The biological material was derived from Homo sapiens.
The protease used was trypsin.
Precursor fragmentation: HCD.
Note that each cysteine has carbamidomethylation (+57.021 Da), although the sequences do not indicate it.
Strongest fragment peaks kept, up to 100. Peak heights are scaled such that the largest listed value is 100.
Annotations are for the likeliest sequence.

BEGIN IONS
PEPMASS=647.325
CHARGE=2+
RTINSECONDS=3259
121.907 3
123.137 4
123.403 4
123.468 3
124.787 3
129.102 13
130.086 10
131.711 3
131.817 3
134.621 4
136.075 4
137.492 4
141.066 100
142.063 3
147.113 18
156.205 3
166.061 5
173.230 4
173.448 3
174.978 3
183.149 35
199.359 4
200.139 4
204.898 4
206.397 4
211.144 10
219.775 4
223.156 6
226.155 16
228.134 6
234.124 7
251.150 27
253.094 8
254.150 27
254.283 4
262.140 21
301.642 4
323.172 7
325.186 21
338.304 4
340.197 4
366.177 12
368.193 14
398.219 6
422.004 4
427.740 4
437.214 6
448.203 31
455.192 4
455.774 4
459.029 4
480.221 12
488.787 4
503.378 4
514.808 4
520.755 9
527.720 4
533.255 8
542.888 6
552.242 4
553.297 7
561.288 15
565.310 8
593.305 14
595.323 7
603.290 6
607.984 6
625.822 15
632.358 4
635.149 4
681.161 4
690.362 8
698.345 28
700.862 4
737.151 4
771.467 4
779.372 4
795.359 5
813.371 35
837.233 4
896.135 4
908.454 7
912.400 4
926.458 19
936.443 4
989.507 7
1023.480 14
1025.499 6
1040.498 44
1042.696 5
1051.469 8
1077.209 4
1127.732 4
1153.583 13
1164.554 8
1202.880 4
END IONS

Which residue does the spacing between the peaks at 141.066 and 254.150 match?
A gap of 113.084 fits leucine or isoleucine (L/I), residue mass 113.084.

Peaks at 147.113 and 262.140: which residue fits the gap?
That is a gap of 115.027, so it matches aspartate (D) (residue mass 115.027).

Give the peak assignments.
147.113 y1; 262.140 y2; 448.203 y4; 561.288 y5; 698.345 y6; 813.371 y7; 926.458 y8; 1040.498 y9; 520.755 y9++; 1153.583 y10; 141.066 b1; 254.150 b2; 368.193 b3; 129.102 y1-H2O; 130.086 y1-NH3; 795.359 y7-H2O; 908.454 y8-H2O; 1023.480 y9-NH3; 226.155 a2; 340.197 a3; 200.139 LN-CO internal; 223.156 HL-CO internal; 228.134 LN internal; 251.150 HL internal; 253.094 DH internal; 366.177 IDH internal; 437.214 HLGE internal; 480.221 NIDH internal

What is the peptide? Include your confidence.
(carb)-PLNIDHLGEDK 99%

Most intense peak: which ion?
Peak m/z 141.066 -> b1: the first residue (P), charge 1+.

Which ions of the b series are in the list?
b1, b2 and b3.

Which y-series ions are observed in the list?
y1, y2, y4, y5, y6, y7, y8, y9 and y10.

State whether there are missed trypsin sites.
Zero missed sites.